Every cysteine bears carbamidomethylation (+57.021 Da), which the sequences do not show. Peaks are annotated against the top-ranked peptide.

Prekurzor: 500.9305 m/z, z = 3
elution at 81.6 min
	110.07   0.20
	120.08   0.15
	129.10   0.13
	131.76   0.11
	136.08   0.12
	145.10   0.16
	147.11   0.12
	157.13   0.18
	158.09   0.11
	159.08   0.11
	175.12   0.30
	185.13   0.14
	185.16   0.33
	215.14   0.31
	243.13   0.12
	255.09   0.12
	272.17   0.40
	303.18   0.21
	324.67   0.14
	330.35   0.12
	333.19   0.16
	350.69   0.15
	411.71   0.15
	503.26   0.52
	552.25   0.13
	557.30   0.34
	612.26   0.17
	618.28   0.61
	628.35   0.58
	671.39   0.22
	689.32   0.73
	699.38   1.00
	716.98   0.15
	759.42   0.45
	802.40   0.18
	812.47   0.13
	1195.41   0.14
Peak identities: 175.12 y1 +R | 303.18 y2 +Q | 503.26 y4 +AE | 618.28 y5 +D | 689.32 y6 +A | 802.40 y7 +I | 158.09 b3^2+ +RAS | 557.30 b5 +LE | 628.35 b6 +A | 699.38 b7 +A | 812.47 b8 +I | 671.39 a7 | 157.13 internal AI-CO | 159.08 internal AS | 185.13 internal AI | 215.14 internal LE-CO | 243.13 internal LE
Peptide candidates:
1. RASLEAAIADAEQR, 0.99
Mods: none
Formula: C61H105N21O23
Calculated mass: 1499.7692 Da
Error: +0.3 ppm
Bond coverage: 9 of 13
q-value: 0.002
Species: Homo sapiens
Peptide ends: one end was not made by the enzyme

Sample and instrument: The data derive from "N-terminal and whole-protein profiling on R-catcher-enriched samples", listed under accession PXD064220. The sample analysed here came from Homo sapiens. The study purifies N-terminally arginylated proteins and their interacting partners from human cell lines (HMEC and T-47D) using the R-catcher affinity reagent. The enriched proteins are profiled by N-terminomics and whole-protein proteomics. These runs are the whole-protein (global) analysis, split into high-pH reversed-phase fractions across four samples. Conditions of this sample: material: cell line lysate, R-catcher-enriched proteins; treatment: R-catcher pull-down (N-terminal arginylation binder); extract: whole-protein tryptic digest, high-pH RPLC fractionated; fraction: high-pH fraction 03. Proteolysis: trypsin. The peptide ions were fragmented by HCD; the mass spectrometer was Q Exactive.